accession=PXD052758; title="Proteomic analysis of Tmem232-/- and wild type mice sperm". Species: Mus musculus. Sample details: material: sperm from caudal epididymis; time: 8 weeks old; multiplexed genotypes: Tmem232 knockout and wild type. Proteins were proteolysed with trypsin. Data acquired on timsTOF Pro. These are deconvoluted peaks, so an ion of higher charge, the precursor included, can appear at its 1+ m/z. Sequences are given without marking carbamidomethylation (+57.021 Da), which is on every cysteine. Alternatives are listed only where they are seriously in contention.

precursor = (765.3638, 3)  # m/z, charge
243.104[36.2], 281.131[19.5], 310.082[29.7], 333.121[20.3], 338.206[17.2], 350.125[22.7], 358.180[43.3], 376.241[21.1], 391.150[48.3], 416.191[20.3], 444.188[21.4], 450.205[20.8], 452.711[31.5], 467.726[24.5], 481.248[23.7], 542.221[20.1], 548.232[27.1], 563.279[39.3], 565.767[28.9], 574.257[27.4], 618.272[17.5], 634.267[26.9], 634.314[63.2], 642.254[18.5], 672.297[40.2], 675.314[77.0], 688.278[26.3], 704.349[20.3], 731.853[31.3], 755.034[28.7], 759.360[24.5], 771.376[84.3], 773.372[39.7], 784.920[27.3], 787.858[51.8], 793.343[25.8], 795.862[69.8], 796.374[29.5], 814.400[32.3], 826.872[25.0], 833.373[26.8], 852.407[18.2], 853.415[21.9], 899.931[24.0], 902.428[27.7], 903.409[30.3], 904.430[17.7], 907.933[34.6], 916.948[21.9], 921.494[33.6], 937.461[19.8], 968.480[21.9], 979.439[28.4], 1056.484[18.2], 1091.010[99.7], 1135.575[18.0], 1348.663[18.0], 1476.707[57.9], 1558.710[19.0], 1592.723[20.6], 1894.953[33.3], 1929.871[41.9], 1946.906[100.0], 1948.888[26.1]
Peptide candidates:
* LSFDQINQAFDLMHSGDSIR (0.90)
PTMs: none; Calculated monoisotopic mass: 2293.0797 Da; Precursor mass error: -4.4 ppm; Intensity explained: 34%; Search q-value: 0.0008; Precursor neutral mass: 2293.070 Da; Cleavage: one end was not made by the enzyme; Residues whose order the peaks leave open: S2-F3, D4-Q5, Q8-F10, D11-L12, S15-R20
Peak identities:
| m/z | ion |
|---|---|
| 634.31 | y6 |
| 771.38 | y7 |
| 902.43 | y8 |
| 565.77 | y10^2 |
| 1476.71 | y13 |
| 795.86 | y14^2 |
| 852.41 | y15^2 |
| 1946.91 | y17 |
| 1091.01 | y19^2 |
| 704.35 | b6 |
| 907.93 | y16-NH3^2 |
| 1929.87 | y17-NH3 |
| 574.26 | b5-NH3 |
| 759.36 | p-H2O^3 |